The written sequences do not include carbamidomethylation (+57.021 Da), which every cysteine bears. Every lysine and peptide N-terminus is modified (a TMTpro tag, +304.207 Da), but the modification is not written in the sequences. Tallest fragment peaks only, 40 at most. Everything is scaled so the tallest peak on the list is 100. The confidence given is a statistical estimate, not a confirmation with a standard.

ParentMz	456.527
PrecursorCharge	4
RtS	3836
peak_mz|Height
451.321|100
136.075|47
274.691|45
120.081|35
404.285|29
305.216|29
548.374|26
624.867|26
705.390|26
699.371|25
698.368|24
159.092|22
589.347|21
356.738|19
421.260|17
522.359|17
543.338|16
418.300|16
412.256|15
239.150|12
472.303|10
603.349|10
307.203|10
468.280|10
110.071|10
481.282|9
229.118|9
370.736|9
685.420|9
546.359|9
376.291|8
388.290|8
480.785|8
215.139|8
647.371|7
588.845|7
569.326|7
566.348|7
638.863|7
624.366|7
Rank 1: VWDVRPFAPK (confident)
Modified residues: only the fixed ones
Share of listed intensity explained: 46%
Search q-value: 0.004
Organism: Homo sapiens
Measured neutral mass: 1822.079 Da
Labelled peaks: 120.081 imm. F; 159.092 imm. W; 274.691 y2++; 305.216 whole tag; 376.291 a1; 404.285 b1; 451.321 y1; 480.785 b5++; 481.282 b5++ 13C; 548.374 y2; 705.390 b3

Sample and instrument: Sampled organism(s): Homo sapiens. Conditions of this sample: material: cells. Protease for the digest: trypsin. The technique used to fragment the peptides was HCD.